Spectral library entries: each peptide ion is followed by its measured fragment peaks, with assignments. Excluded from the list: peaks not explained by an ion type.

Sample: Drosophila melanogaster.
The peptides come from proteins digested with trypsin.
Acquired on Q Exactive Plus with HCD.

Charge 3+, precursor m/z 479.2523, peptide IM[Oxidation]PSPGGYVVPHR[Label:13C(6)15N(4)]
productMz=419.2394 relInt=100 annotation=y3
productMz=136.0759 relInt=67 annotation=imm. Y
productMz=496.2717 relInt=54 annotation=y9²⁺
productMz=518.3080 relInt=36 annotation=y4
productMz=185.1278 relInt=30 annotation=y1
productMz=617.3762 relInt=27 annotation=y5
productMz=261.1270 relInt=22 annotation=b2
productMz=819.3710 relInt=19 annotation=b8
productMz=656.3075 relInt=18 annotation=b7
productMz=991.5362 relInt=17 annotation=y9
productMz=233.1323 relInt=17 annotation=a2
productMz=210.1233 relInt=14 annotation=y3²⁺
productMz=185.0924 relInt=13 annotation=int. PS
productMz=157.0975 relInt=10 annotation=int. PS-CO
productMz=894.4833 relInt=10 annotation=y8
productMz=539.7886 relInt=9 annotation=y10²⁺
productMz=588.3158 relInt=8 annotation=y11²⁺
productMz=918.4412 relInt=7 annotation=b9
productMz=110.0717 relInt=7 annotation=imm. H
productMz=837.4590 relInt=7 annotation=y7
productMz=573.3029 relInt=6 annotation=int. PGGYVV
productMz=322.1861 relInt=6 annotation=y2
Probability correct: 99%

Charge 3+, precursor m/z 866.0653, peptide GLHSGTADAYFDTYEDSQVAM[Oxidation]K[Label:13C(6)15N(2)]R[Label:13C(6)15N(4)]
productMz=809.3609 relInt=100 annotation=y21³⁺
productMz=1145.0092 relInt=85 annotation=y20²⁺
productMz=860.0599 relInt=63 annotation=p-H2O³⁺
productMz=308.1718 relInt=59 annotation=b3
productMz=1101.4929 relInt=51 annotation=y19²⁺
productMz=844.7305 relInt=40 annotation=p-CH4SO³⁺
productMz=968.4974 relInt=34 annotation=y8
productMz=973.4393 relInt=34 annotation=b10
productMz=1097.5360 relInt=32 annotation=y9
productMz=539.3099 relInt=30 annotation=y4
productMz=395.2036 relInt=29 annotation=b4
productMz=290.1615 relInt=28 annotation=b3-H2O
productMz=427.2384 relInt=23 annotation=y7²⁺
productMz=681.3284 relInt=22 annotation=y11²⁺
productMz=1260.6022 relInt=21 annotation=y10
productMz=1022.9585 relInt=20 annotation=y17²⁺ M+1
productMz=812.3751 relInt=18 annotation=y13²⁺
productMz=638.3774 relInt=17 annotation=y5
productMz=929.4277 relInt=17 annotation=y15²⁺
productMz=853.4706 relInt=17 annotation=y7
productMz=185.1275 relInt=17 annotation=y1
productMz=1336.5813 relInt=16 annotation=b13
productMz=1476.6667 relInt=16 annotation=y12
productMz=1113.0096 relInt=15 annotation=y20-CH4SO²⁺
productMz=1235.5348 relInt=15 annotation=b12
productMz=739.3366 relInt=15 annotation=b8
productMz=1361.6501 relInt=14 annotation=y11
productMz=1022.4570 relInt=13 annotation=y17²⁺
productMz=1069.4945 relInt=12 annotation=y19-CH4SO²⁺
productMz=986.9430 relInt=12 annotation=y16²⁺
productMz=630.8055 relInt=12 annotation=y10²⁺
productMz=1072.9890 relInt=11 annotation=y18²⁺
productMz=549.2719 relInt=11 annotation=y9²⁺
productMz=553.2738 relInt=10 annotation=b6
productMz=1033.5408 relInt=10 annotation=y9-CH4SO
productMz=668.7957 relInt=10 annotation=b13²⁺
Probability correct: 99%